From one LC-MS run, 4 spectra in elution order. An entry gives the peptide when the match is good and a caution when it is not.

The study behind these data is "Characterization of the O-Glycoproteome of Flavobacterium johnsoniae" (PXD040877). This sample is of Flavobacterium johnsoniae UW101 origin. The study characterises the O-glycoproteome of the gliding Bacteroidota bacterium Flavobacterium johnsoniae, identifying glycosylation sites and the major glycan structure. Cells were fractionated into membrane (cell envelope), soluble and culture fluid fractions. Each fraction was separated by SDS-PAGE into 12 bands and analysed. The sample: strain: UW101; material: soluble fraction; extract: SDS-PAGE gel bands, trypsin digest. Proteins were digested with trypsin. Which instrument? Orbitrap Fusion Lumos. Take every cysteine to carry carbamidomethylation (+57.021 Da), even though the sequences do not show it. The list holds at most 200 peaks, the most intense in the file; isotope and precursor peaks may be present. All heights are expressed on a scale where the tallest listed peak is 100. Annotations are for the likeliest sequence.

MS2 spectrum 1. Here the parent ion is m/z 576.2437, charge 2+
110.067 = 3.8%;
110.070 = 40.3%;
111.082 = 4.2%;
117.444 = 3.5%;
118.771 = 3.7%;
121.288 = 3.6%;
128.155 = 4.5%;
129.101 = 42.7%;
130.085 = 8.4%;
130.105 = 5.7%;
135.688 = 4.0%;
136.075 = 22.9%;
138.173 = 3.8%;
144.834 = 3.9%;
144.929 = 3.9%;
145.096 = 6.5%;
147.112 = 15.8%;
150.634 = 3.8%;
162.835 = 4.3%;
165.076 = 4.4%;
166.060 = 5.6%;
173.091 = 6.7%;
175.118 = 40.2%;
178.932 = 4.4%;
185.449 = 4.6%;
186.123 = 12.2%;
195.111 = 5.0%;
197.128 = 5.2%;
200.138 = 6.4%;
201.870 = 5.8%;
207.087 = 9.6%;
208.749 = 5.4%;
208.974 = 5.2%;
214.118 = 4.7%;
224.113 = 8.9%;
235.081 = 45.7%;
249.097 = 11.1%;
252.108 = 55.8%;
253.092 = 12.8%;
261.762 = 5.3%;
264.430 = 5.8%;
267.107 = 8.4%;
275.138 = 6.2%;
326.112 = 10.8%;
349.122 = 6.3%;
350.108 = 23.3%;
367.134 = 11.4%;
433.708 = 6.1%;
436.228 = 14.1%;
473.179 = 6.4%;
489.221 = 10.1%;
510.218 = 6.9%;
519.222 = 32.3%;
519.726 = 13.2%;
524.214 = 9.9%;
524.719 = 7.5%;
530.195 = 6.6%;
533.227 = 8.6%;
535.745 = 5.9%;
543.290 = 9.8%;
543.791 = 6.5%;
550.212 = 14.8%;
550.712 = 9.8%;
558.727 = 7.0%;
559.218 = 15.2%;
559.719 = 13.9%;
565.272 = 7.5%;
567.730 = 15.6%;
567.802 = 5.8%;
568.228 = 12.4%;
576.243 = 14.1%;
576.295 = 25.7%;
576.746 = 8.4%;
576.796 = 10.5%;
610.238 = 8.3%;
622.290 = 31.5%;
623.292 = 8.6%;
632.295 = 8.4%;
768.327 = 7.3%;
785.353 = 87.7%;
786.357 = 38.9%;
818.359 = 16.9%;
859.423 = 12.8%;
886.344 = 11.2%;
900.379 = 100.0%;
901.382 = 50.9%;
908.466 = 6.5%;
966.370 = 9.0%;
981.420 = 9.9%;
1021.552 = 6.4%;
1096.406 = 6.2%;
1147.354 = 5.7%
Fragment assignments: 175.118 y1 +R, 436.228 y3 +AW(kyn), 565.272 y4 +E, 622.290 y5 +G, 785.353 y6 +Y, 900.379 y7 +D, 519.222 y8 2+ +H, 252.108 b2 +NH, 367.134 b3 +D, 530.195 b4 +Y, 768.327 y6-NH3, 510.218 y8-H2O 2+, 235.081 b2-NH3, 349.122 b3-H2O, 350.108 b3-NH3, 224.113 a2, 567.730 p-NH3 2+, 576.243 p 2+, 253.092 internal HD, 473.179 internal HDYG, 110.070 imm(H), 136.075 imm(Y), 519.726 y8 2+ M+1, 568.228 p-NH3 2+ M+1, 576.746 p 2+ M+1, 623.292 y5 M+1, 786.357 y6 M+1, 901.382 y7 M+1
Sequence: NHDYGEAW(kyn)R, probable
Error: -5.5 ppm; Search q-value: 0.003; Organism: Flavobacterium johnsoniae; Stretches of unproven order: A7-W8

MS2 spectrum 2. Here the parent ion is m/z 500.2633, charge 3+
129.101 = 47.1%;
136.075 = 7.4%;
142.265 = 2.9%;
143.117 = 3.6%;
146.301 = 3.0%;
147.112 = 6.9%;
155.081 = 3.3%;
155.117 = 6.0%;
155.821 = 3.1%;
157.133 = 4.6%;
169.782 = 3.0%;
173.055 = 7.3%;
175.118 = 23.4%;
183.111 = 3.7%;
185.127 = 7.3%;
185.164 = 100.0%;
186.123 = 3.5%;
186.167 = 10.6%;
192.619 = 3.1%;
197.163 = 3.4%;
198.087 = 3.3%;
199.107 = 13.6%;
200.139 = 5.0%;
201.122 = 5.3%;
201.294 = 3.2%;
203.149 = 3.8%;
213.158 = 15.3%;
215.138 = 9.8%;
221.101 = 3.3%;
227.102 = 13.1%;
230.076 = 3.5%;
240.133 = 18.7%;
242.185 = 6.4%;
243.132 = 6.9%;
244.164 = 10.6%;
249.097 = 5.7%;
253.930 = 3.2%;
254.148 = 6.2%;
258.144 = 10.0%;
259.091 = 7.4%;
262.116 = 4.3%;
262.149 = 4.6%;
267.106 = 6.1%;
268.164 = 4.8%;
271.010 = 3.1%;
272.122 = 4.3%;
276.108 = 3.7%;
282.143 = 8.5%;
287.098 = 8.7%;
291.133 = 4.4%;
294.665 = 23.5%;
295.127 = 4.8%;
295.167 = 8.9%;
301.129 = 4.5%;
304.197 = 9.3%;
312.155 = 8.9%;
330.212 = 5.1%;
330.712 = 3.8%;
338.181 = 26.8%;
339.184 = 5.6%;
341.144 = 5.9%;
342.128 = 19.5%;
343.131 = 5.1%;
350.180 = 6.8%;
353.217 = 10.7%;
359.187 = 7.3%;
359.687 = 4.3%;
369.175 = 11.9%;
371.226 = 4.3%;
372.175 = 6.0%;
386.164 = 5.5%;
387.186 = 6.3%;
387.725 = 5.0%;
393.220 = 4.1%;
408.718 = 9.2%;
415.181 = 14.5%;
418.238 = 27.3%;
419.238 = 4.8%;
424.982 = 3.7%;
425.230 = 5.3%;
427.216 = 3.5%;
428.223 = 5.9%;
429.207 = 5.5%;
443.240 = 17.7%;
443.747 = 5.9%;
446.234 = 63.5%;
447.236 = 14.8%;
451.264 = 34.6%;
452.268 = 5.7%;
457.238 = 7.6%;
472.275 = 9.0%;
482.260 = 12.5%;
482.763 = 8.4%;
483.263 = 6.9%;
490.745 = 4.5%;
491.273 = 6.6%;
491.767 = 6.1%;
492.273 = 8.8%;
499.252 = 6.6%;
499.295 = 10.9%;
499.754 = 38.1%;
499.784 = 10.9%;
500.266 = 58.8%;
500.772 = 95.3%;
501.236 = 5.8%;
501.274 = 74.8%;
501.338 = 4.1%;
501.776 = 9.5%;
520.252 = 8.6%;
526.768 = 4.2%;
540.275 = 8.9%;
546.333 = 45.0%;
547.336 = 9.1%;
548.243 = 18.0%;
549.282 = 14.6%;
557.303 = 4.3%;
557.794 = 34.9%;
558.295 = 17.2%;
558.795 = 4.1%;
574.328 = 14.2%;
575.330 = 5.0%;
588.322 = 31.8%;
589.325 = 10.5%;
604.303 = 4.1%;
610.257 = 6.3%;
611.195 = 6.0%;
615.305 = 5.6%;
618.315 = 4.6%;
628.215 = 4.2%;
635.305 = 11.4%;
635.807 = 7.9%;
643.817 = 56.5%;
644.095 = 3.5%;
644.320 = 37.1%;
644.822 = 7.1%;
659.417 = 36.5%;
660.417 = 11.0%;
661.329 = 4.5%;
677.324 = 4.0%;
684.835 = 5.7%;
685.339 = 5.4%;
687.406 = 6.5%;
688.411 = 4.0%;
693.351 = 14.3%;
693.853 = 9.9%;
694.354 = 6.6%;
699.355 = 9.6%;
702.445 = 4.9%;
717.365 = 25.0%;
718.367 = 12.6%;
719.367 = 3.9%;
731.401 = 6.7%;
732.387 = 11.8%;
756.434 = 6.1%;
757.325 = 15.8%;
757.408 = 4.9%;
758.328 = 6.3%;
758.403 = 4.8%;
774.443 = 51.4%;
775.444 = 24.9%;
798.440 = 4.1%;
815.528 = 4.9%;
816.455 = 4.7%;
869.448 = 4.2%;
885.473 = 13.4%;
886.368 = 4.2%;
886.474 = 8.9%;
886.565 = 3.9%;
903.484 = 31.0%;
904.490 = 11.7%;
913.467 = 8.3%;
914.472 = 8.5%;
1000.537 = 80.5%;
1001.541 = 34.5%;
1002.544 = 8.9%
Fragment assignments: 203.149 y1 +R(me2), 304.197 y2 +T, 418.238 y3 +N, 546.333 y4 +K, 659.417 y5 +I, 330.212 y5 2+, 774.443 y6 +D, 387.725 y6 2+, 903.484 y7 +E, 1000.537 y8 +P, 557.794 y9 2+ +N, 615.305 y10 2+ +D, 643.817 y11 2+ +G, 693.351 y12 2+ +V, 213.158 b2 +IV, 186.123 y1-NH3, 756.434 y6-H2O, 885.473 y7-H2O, 443.240 y7-H2O 2+, 491.767 y8-H2O 2+, 549.282 y9-NH3 2+, 635.305 y11-NH3 2+, 684.835 y12-NH3 2+, 185.164 a2, 242.185 a3, 500.266 p 3+, 173.055 internal GD, 199.107 internal PE-CO, 227.102 internal PE, 230.076 internal DN, 272.122 internal VGD, 287.098 internal GDN, 341.144 internal NPE, 342.128 internal PED, 386.164 internal VGDN, 186.167 a2 M+1, 330.712 y5 2+ M+1, 343.131 internal PED M+1, 419.238 y3 M+1, 547.336 y4 M+1, 558.295 y9 2+ M+1, 558.795 y9 2+ M+2, 635.807 y11-NH3 2+ M+1, 644.320 y11 2+ M+1, 644.822 y11 2+ M+2, 660.417 y5 M+1, 685.339 y12-NH3 2+ M+1, 693.853 y12 2+ M+1, 694.354 y12 2+ M+2, 775.444 y6 M+1, 886.474 y7-H2O M+1, 904.490 y7 M+1, 1001.541 y8 M+1, 1002.544 y8 M+2
Sequence: IVGDNPEDIKNTR(me2), outside chance; IVGDNPEDIK(me2)NTR, outside chance
The site of the modification is ambiguous.

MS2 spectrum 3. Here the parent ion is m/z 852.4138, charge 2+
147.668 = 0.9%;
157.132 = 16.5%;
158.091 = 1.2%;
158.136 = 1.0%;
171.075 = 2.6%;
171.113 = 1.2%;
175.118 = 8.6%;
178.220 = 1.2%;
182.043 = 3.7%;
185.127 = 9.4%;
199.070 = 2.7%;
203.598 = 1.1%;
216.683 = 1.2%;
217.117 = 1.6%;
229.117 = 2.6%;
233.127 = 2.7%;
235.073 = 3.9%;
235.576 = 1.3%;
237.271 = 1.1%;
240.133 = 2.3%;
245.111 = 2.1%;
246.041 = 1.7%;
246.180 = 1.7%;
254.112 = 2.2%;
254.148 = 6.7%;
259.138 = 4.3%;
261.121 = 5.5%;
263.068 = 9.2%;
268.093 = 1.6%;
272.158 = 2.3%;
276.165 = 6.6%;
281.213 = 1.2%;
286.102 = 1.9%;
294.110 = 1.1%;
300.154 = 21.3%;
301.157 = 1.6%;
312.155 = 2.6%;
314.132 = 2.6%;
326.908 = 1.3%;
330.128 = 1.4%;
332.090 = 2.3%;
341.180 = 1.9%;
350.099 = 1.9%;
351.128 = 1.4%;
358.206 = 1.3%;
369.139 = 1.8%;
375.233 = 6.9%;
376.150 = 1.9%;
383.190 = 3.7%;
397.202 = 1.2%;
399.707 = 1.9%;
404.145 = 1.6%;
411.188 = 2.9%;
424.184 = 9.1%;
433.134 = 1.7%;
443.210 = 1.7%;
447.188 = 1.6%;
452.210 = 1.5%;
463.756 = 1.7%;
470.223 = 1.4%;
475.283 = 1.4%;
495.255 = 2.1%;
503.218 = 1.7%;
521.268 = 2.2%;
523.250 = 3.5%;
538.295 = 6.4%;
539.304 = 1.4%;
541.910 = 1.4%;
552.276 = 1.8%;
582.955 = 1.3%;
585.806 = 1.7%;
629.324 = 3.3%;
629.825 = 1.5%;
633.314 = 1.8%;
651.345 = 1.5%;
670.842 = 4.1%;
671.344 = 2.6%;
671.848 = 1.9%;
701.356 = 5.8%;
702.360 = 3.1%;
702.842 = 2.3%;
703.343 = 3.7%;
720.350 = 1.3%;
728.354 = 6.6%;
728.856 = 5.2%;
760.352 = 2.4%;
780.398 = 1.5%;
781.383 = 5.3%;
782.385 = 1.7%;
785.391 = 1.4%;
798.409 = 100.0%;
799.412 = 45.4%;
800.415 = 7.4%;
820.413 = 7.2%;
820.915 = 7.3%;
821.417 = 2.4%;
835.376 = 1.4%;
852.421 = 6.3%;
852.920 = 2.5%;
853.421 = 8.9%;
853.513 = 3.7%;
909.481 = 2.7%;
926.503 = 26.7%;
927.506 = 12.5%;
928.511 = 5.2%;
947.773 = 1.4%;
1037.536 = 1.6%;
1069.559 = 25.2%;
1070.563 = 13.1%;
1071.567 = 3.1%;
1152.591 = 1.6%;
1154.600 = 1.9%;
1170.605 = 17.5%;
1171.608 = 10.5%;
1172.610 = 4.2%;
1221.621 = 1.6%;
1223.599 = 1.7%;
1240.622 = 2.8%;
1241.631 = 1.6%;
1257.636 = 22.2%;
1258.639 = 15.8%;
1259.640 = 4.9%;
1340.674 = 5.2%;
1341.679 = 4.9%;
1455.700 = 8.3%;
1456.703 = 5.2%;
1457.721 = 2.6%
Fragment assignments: 175.118 y1 +R, 276.165 y2 +T, 375.233 y3 +V, 538.295 y4 +Y, 701.356 y5 +Y, 798.409 y6 +P, 926.503 y7 +K, 463.756 y7 2+, 1069.559 y8 +E(me), 1170.605 y9 +T, 585.806 y9 2+, 1257.636 y10 +S, 629.324 y10 2+, 702.842 y11 2+ +M(ox), 760.352 y12 2+ +D, 185.127 b2 +AL, 300.154 b3 +D, 447.188 b4 +M(ox), 158.091 y1-NH3, 259.138 y2-NH3, 358.206 y3-NH3, 521.268 y4-NH3, 780.398 y6-H2O, 781.383 y6-NH3, 909.481 y7-NH3, 1152.591 y9-H2O, 1240.622 y10-NH3, 1340.674 y11-CH4SO, 670.842 y11-CH4SO 2+, 1455.700 y12-CH4SO, 728.354 y12-CH4SO 2+, 383.190 b4-CH4SO, 470.223 b5-CH4SO, 157.132 a2, 272.158 a3, 820.413 p-CH4SO 2+, 217.117 internal TE(me)-CO, 229.117 internal LD, 233.127 internal PY-CO, 235.073 internal M(ox)S, 245.111 internal TE(me), 261.121 internal PY, 263.068 internal DM(ox), 332.090 internal DM(ox)S-H2O, 350.099 internal DM(ox)S, 376.150 internal LDM(ox), 424.184 internal PYY, 523.250 internal PYYV, 552.276 internal KPYY, 158.136 a2 M+1, 301.157 b3 M+1, 629.825 y10 2+ M+1, 671.344 y11-CH4SO 2+ M+1, 671.848 y11-CH4SO 2+ M+2, 702.360 y5 M+1, 703.343 y11 2+ M+1, 728.856 y12-CH4SO 2+ M+1, 782.385 y6-NH3 M+1, 799.412 y6 M+1, 800.415 y6 M+2, 820.915 p-CH4SO 2+ M+1, 821.417 p-CH4SO 2+ M+2, 927.506 y7 M+1, 928.511 y7 M+2, 1070.563 y8 M+1, 1071.567 y8 M+2, 1171.608 y9 M+1, 1172.610 y9 M+2, 1241.631 y10-NH3 M+1, 1258.639 y10 M+1, 1259.640 y10 M+2, 1341.679 y11-CH4SO M+1, 1456.703 y12-CH4SO M+1
Sequence: ALDM(ox)STE(me)KPYYVTR, probable
Error: -6.2 ppm; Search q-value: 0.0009; Organism: Flavobacterium johnsoniae; Stretches of unproven order: A1-L2

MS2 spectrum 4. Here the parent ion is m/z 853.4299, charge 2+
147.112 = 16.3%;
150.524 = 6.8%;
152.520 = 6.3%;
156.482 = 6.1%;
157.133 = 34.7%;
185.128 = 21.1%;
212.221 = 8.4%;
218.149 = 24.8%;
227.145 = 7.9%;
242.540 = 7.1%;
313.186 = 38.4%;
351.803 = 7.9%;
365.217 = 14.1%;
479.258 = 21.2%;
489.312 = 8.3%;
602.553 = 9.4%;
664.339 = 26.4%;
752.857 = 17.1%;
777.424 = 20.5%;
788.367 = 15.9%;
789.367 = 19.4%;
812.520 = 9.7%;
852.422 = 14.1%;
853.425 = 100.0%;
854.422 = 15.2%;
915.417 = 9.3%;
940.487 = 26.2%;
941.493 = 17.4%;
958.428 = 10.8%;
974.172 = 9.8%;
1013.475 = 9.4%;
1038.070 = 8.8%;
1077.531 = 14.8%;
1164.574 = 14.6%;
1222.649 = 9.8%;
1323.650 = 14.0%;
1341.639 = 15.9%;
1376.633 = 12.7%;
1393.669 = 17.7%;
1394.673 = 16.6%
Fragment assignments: 147.112 y1 +K, 218.149 y2 +A, 365.217 y3 +F, 479.258 y4 +N, 664.339 y6 +GQ, 777.424 y7 +L, 1077.531 y9 +H(ox)F, 1164.574 y10 +S, 1393.669 y13 +AGT, 185.128 b2 +AL, 313.186 b3 +Q, 1341.639 b13, 752.857 y14-NH3 2+, 1323.650 b13-H2O, 157.133 a2, 1394.673 y13 M+1
Sequence: ALQAGTSH(ox)FLGQNFAK, outside chance